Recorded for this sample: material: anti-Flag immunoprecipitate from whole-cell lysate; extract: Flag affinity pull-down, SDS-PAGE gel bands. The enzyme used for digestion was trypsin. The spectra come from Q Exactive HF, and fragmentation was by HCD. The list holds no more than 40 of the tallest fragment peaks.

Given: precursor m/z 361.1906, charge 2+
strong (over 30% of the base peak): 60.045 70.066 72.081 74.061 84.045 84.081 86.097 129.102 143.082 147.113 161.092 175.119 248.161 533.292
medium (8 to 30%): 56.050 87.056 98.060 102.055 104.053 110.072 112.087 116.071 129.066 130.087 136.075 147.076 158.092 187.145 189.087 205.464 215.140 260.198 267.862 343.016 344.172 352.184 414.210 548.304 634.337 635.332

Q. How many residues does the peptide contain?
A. Number of residues: 7.

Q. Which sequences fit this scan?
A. STGEVTK
P(correct): 0.95

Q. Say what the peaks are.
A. 129.10 is y1-H2O, 84.08 is immonium K-NH3, 147.11 is y1, 60.05 is a1, 533.29 is y5, 72.08 is immonium V, 161.09 is a2, 74.06 is immonium T, 84.05 is immonium E-H2O, 248.16 is y2, 130.09 is y1-NH3, 102.06 is immonium E, 189.09 is b2, 352.18 is parent-H2O^2, 634.34 is y6

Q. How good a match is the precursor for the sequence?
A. The m/z calculates to 361.1900, so the error is +1.7 ppm.

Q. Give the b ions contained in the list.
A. b2.

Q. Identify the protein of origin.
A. HBS1-like protein (HBS1L, Q9Y450), residues 623 to 629.

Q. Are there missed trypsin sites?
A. Zero.